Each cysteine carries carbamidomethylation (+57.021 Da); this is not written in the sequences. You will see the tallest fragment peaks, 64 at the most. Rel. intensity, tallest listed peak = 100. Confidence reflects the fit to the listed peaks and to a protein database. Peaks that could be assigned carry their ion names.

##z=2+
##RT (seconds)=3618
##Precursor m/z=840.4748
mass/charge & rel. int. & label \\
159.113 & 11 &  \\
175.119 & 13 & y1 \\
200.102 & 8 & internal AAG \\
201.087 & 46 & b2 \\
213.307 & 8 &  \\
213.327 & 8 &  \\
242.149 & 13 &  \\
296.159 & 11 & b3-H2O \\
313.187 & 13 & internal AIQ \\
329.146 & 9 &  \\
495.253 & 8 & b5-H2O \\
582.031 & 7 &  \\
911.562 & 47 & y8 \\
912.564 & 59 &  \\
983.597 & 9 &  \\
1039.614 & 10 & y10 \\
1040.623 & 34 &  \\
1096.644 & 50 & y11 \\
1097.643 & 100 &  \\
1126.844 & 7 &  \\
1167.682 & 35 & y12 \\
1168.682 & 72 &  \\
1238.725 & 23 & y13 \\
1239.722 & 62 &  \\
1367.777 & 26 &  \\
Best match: EAIQAAGGAPVQLTVVR - probable
Mods: none
Formula: C73H126N22O23
Error: -0.9 ppm
Explained intensity: 38%
Cleavages seen: 7 of 16
Observed mass: 1678.935 Da

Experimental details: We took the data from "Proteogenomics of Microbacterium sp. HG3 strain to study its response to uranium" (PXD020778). Taxon: Microbacterium sp. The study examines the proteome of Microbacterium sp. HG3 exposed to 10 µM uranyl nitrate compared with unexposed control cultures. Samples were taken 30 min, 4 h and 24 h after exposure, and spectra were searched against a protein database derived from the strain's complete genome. The sample: strain: HG3. For digestion, trypsin was used. Analysis was carried out on Q Exactive HF.